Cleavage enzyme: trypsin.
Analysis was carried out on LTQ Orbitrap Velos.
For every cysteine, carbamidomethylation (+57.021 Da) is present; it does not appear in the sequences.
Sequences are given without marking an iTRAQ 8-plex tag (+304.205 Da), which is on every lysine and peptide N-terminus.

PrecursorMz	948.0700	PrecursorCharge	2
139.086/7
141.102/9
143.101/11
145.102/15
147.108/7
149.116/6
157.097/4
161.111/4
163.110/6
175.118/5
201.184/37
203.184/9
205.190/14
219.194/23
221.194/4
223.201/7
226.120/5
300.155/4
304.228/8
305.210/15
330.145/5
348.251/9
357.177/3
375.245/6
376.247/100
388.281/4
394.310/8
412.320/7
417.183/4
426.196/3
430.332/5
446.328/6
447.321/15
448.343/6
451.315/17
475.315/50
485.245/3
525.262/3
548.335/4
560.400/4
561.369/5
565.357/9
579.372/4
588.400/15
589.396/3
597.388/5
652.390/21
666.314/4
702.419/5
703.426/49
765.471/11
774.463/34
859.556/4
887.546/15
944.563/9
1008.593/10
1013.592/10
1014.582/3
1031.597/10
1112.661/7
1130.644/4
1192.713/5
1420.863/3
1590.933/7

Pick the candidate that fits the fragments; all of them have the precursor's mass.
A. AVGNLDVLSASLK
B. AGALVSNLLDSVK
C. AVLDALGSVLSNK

AVLDALGSVLSNK, listed as C. Matched fragment ions of the b and y series: 3 for A, 2 for B and 14 for C.

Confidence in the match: very high
Assigned peaks:
ion	m/z
b1	376.247
b2	475.315
b4	703.426
b5	774.463
y3	652.390
y1	451.315
whole tag	305.210
b6	887.546
b3	588.400
a2	447.321
y4	765.471
b8-H2O	1013.592
b8	1031.597
y7	1008.593
y2	565.357
a1	348.251
b7	944.563
b9-H2O	1112.661
y9	1192.713
int(LDA)	300.155
a6	859.556
y2-NH3	548.335
a3	560.400
int(DALG)	357.177